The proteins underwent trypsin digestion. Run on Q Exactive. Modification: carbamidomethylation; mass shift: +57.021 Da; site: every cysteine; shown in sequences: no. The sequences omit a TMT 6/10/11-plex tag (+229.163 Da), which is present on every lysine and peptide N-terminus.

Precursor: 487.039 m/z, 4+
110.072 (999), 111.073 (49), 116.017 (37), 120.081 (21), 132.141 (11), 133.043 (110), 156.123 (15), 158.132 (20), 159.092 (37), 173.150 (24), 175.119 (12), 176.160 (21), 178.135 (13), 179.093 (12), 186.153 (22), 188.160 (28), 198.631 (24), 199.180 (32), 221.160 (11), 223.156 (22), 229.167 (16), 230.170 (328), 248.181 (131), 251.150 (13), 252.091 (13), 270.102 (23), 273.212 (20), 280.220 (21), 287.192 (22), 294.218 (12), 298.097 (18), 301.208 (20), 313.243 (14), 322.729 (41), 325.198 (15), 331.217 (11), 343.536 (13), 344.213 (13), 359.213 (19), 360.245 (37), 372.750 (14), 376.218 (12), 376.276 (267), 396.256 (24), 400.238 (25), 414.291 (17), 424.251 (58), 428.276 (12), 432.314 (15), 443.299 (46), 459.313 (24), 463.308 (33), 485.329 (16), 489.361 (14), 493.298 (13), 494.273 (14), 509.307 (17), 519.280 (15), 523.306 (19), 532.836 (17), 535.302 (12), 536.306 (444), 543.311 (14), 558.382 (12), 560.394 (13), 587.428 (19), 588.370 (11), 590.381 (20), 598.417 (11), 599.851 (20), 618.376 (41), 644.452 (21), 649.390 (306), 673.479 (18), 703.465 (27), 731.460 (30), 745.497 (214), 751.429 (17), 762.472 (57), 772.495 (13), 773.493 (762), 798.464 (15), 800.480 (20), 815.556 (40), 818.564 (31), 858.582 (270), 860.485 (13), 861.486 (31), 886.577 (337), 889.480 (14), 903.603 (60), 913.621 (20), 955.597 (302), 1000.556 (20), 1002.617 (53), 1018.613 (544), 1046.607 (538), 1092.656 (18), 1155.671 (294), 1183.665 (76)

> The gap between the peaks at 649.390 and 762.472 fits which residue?
The match is leucine or isoleucine (L/I): gap 113.082, residue mass 113.084.

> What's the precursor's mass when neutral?
That works out to 1944.127 Da: (m/z − 1.00728) × 4.

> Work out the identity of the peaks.
376.276: y1+ +K
536.306: y2+ +C
649.390: y3+ +L
325.198: y3++
762.472: y4+ +L
587.428: b1+ +K
294.218: b1++
644.452: b2+ +G
322.729: b2++
773.493: b3+ +E
886.577: b4+ +I
1046.607: b5+ +C
1183.665: b6+ +H
519.280: y2-NH3+
745.497: a3+
858.582: a4+
1018.613: a5+
1155.671: a6+
223.156: int. HL-CO
251.150: int. HL
270.102: int. CH-CO
298.097: int. CH
110.072: imm(H)
133.043: imm(C(cam))
230.170: intact tag

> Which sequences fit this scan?
KGEICHLLCK, almost certain

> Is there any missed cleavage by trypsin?
Missed after K1; count 1.

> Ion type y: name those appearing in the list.
y1, y2, y3 and y4.